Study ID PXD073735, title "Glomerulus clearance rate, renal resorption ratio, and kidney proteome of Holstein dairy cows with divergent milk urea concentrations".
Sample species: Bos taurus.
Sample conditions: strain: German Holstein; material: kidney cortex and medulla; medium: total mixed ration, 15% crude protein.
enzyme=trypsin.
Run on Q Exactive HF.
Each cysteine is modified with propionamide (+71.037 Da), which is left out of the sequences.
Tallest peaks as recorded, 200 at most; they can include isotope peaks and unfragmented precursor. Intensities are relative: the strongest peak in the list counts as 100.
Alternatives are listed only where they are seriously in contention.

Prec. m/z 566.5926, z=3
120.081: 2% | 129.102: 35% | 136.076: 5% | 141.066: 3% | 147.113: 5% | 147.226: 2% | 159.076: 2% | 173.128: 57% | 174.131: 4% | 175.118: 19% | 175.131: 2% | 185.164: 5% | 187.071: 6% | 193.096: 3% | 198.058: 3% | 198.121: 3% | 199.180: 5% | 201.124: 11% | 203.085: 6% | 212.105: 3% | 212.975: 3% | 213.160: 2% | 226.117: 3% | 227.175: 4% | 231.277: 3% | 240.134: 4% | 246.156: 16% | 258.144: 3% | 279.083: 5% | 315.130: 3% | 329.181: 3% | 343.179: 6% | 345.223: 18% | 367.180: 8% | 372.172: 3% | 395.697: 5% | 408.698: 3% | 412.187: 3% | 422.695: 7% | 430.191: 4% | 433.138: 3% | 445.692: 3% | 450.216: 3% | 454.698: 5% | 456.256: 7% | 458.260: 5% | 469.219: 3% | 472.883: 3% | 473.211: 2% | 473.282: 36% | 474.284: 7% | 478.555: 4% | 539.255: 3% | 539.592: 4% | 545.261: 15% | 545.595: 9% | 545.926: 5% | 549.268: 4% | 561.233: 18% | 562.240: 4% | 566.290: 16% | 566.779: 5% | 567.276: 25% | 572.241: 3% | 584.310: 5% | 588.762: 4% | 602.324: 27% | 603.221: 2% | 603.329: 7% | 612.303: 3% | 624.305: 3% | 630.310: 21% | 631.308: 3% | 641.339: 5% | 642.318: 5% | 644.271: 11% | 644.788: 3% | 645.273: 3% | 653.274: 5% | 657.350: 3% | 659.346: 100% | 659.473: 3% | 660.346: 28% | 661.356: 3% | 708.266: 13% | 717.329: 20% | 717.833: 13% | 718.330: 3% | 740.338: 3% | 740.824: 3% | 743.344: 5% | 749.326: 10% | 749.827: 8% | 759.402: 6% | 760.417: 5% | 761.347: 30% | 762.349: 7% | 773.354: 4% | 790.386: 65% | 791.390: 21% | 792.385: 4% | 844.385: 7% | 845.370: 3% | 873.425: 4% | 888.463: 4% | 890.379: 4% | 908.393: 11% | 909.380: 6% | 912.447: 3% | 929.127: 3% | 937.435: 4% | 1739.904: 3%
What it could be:
1. SLKEGDMM(ox)MGEQVAR 0.99
Calculated monoisotopic mass: 1696.7583 Da
Protein match: Prostaglandin reductase 1 (PTGR1, Q3SZJ4)
Protein positions: 56-70
Species: Bos taurus
Residues whose order the peaks leave open: S1-L2, K3-E4
Identified fragments: internal-EG-CO at 159.076; a2 at 173.128; a2 isotope at 174.131; y1 at 175.118; internal-EG at 187.071; b2 at 201.124; y2 at 246.156; b5 2+ at 258.144; internal-MM(ox) at 279.083; internal-GEQ at 315.130; y3 at 345.223; b7-H2O 2+ at 372.172; y7 2+ at 395.697; internal-KEGD at 430.191; internal-EGDM at 433.138; b8-H2O 2+ at 445.692; b8 2+ at 454.698; y4-NH3 at 456.256; b4 at 458.260; y8 2+ at 469.219; y4 at 473.282; y4 isotope at 474.284; precursor-CH4SO 3+ at 545.261; precursor-CH4SO 3+ isotope at 545.595; precursor-CH4SO 3+ 2nd isotope at 545.926; y5-H2O at 584.310; y5 at 602.324; y5 isotope at 603.329; b6-H2O at 612.303; b6 at 630.310; b6 isotope at 631.308; y6-H2O at 641.339; y6-NH3 at 642.318; y6 at 659.346; y6 isotope at 660.346; y13-CH4SO 2+ at 717.329; y13-CH4SO 2+ isotope at 717.833; y13-CH4SO 2+ 2nd isotope at 718.330; y13-NH3 2+ at 740.824; b7-H2O at 743.344; y13 2+ at 749.326; y13 2+ isotope at 749.827; b7 at 761.347; b7 isotope at 762.349; y7-NH3 at 773.354; y7 at 790.386; y7 isotope at 791.390; b8-CH4SO at 844.385; y8-CH4SO at 873.425; b8-H2O at 890.379; b8 at 908.393; y8 at 937.435